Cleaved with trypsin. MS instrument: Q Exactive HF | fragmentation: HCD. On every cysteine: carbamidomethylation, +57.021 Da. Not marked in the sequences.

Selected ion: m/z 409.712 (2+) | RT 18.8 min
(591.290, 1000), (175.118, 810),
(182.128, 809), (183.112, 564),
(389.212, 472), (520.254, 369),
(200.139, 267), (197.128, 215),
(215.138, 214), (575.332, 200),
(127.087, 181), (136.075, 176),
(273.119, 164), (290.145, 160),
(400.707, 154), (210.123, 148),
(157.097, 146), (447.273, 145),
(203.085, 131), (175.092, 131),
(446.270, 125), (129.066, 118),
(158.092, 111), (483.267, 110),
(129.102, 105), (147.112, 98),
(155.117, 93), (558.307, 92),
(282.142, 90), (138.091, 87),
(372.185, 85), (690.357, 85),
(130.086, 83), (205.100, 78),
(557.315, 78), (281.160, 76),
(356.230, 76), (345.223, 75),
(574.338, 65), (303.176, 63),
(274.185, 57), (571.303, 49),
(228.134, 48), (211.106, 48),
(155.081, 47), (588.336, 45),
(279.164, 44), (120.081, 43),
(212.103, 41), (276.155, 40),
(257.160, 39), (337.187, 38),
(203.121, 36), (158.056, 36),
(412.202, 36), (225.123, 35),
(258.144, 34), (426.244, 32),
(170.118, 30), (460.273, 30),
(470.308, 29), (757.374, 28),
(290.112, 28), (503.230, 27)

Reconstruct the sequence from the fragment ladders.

Precursor: m/z 409.712; charge: 2+; neutral mass: 817.409 Da.

Here is the y series, read from the C-terminus and starting from water plus a proton (19.018):
y1 175.118: +156.100 = R
y2 290.145: +115.027 = D
y3 389.212: +99.067 = V
y4 520.254: +131.042 = M
y5 591.290: +71.036 = A
y6 690.357: +99.067 = V
Interval from the last y ion to the full peptide (MH+): 128.06 = Q

QVAMVDR matches; calculated mass 817.412 Da.

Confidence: 99%
Assigned peaks: 158.092 y1-17; 175.118 y1; 200.139 a2; 203.085 internal AM; 210.123 b2-18; 211.106 b2-17; 228.134 b2; 273.119 y2-17; 281.160 b3-18; 282.142 b3-17; 290.145 y2; 372.185 y3-17; 389.212 y3; 400.707 prec-18(2+); 412.202 b4-18; 503.230 y4-17; 520.254 y4; 591.290 y5; 690.357 y6